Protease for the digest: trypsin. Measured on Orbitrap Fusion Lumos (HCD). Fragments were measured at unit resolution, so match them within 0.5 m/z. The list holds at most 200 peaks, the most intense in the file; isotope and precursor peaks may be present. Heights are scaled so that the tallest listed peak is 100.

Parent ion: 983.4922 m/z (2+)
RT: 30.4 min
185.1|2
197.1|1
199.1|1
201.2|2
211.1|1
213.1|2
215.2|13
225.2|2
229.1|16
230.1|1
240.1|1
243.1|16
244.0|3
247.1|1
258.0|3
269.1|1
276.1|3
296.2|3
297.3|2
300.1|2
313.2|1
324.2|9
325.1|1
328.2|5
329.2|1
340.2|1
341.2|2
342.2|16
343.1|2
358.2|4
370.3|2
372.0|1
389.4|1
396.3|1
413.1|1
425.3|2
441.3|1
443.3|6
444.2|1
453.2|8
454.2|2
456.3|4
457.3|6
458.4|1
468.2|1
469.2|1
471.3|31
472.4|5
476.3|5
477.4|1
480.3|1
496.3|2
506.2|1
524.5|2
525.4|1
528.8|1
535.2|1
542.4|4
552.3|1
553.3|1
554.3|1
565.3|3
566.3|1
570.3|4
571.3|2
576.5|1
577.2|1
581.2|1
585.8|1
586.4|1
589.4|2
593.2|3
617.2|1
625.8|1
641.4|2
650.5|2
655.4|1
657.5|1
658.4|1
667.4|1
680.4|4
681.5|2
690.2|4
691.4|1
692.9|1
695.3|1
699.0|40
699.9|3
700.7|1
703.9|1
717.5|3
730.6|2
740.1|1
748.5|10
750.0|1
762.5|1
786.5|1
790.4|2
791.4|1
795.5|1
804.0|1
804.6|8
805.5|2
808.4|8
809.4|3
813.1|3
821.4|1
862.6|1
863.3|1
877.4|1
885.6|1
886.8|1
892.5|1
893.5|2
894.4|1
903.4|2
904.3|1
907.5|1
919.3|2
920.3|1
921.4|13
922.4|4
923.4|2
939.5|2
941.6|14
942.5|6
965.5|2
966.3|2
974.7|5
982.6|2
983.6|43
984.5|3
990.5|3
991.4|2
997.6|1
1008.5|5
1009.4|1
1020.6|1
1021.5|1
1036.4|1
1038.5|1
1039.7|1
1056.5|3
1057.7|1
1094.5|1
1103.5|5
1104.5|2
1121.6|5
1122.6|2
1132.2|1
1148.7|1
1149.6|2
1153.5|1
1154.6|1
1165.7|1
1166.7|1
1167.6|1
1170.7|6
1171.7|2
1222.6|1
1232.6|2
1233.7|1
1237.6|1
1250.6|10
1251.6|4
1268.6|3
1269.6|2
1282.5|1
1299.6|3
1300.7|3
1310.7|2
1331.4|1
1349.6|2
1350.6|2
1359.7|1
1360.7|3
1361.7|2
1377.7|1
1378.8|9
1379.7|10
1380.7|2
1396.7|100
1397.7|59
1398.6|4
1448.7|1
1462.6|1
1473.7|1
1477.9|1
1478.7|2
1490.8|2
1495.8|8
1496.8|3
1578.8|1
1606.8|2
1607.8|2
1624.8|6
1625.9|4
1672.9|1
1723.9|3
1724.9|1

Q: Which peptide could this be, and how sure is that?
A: EIVEVPENDHSQISLEK
Match confidence: 99%
Competing matches: n/a

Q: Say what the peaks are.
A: 276.1: y2, 476.3: y4, 717.5: y6, 804.6: y7, 941.6: y8, 1056.5: y9, 1170.7: y10, 1299.6: y11, 1396.7: y12, 699.0: y12²⁺, 1495.8: y13, 748.5: y13²⁺, 1624.8: y14, 813.1: y14²⁺, 1723.9: y15, 243.1: b2, 342.2: b3, 471.3: b4, 570.3: b5, 1378.8: y12-H2O, 1379.7: y12-NH3, 225.2: b2-H2O, 324.2: b3-H2O, 453.2: b4-H2O, 893.5: b8-NH3, 1008.5: b9-NH3, 1360.7: b12-NH3, 215.2: a2, 443.3: a4, 542.4: a5, 974.7: p-H2O²⁺, 454.2: b4-H2O 13C, 472.4: b4 13C, 477.4: y4 13C, 571.3: b5 13C, 805.5: y7 13C, 894.4: b8-NH3 13C, 942.5: y8 13C, 1009.4: b9-NH3 13C, 1057.7: y9 13C, 1171.7: y10 13C, 1300.7: y11 13C, 1361.7: b12-NH3 13C, 1380.7: y12-NH3 13C, 1397.7: y12 13C, 1496.8: y13 13C, 1625.9: y14 13C, 1724.9: y15 13C

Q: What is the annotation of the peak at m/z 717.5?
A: Ion: y6. m/z: 717.5. Corresponds to the last 6 residues (QISLEK), charge 1+.